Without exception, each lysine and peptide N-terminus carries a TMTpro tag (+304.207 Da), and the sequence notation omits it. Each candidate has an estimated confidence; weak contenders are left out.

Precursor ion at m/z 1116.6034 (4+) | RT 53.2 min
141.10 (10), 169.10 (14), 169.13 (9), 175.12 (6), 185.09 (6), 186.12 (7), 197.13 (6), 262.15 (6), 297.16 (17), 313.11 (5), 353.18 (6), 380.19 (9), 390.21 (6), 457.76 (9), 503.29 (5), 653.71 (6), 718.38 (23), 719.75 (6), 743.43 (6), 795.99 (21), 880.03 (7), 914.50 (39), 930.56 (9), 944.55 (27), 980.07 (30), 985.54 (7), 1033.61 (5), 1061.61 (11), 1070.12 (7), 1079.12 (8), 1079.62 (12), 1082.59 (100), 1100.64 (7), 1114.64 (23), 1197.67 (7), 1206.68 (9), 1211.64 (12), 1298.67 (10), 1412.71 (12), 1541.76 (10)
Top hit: RVEIQMPKPAEAPTAPSPAQTLENSEPAPVSQLQSR, 99%
Calculated monoisotopic mass: 4462.3775 Da
Share of listed intensity explained: 95%
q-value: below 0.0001
Taxon: Homo sapiens
Fragment ions: y1 at 175.12, y2 at 262.15, y3 at 390.21, y4 at 503.29, y6 at 718.38, y8 at 914.50, y8²⁺ at 457.76, y9 at 985.54, y10 at 1082.59, y11 at 1211.64, y12 at 1298.67, y13 at 1412.71, y14 at 1541.76, b5 at 930.56, b6 at 1061.61, b8²⁺ at 795.99, b10²⁺ at 880.03, b11²⁺ at 944.55, b12²⁺ at 980.07, b12³⁺ at 653.71, b14²⁺ at 1079.12, b14³⁺ at 719.75, b15²⁺ at 1114.64, b15³⁺ at 743.43, b17²⁺ at 1206.68, b14-H2O²⁺ at 1070.12, b17-H2O²⁺ at 1197.67, a6 at 1033.61, int PA-CO at 141.10, int PA at 169.10, int PV-CO at 169.13, int PS at 185.09, int PV at 197.13, int PAQ at 297.16, int APSP at 353.18, b14²⁺ iso1 at 1079.62

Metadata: Organism of origin: Homo sapiens. Digestion of the proteins employed trypsin. MS instrument: Orbitrap Exploris 480 | fragmentation: HCD.